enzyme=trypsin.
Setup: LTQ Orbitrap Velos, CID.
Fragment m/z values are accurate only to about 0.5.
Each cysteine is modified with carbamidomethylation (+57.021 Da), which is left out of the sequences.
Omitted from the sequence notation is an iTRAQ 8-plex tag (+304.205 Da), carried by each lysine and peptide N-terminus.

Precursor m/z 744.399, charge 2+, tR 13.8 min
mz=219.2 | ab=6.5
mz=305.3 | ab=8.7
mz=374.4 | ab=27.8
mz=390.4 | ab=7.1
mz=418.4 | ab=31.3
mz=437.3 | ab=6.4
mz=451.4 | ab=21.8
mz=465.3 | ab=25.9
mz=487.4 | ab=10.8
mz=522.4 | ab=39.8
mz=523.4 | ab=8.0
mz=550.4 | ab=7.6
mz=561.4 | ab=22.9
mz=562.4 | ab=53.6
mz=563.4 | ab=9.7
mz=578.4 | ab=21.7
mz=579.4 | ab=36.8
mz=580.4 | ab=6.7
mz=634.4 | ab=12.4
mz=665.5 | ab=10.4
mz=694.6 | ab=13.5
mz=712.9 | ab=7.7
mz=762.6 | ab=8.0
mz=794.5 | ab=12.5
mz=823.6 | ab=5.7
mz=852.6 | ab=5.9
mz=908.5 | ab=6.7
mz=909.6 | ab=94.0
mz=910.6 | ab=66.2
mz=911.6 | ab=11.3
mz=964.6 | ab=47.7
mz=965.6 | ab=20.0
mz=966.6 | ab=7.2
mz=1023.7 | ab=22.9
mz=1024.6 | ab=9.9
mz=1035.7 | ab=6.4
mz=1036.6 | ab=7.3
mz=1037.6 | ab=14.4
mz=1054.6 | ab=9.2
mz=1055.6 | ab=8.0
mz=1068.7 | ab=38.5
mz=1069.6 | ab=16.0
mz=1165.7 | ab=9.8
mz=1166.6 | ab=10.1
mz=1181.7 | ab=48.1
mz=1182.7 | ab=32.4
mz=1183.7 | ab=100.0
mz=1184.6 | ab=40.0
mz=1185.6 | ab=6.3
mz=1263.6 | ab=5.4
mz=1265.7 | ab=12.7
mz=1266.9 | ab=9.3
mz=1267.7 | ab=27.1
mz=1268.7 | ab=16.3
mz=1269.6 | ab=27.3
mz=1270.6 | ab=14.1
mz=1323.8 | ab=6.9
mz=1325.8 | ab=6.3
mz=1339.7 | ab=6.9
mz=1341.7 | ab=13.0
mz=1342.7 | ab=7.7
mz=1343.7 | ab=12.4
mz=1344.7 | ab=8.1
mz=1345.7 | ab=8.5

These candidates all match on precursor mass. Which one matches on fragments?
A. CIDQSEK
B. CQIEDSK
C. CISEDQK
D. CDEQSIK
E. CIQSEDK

Candidate C. Matched ions (b and y): 8 for A, 4 for B, 11 for C, 7 for D and 6 for E.

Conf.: firm, 99%
Marked peaks:
mz,ion
451.4,y1
579.4,y2
694.6,y3
823.6,y4
910.6,y5
1023.7,y6
465.3,b1
578.4,b2
665.5,b3
794.5,b4
909.6,b5
1037.6,b6
561.4,y2-H2O
562.4,y2-NH3
437.3,a1
550.4,a2
563.4,y2-NH3 iso1
580.4,y2 iso1
911.6,y5 iso1
1024.6,y6 iso1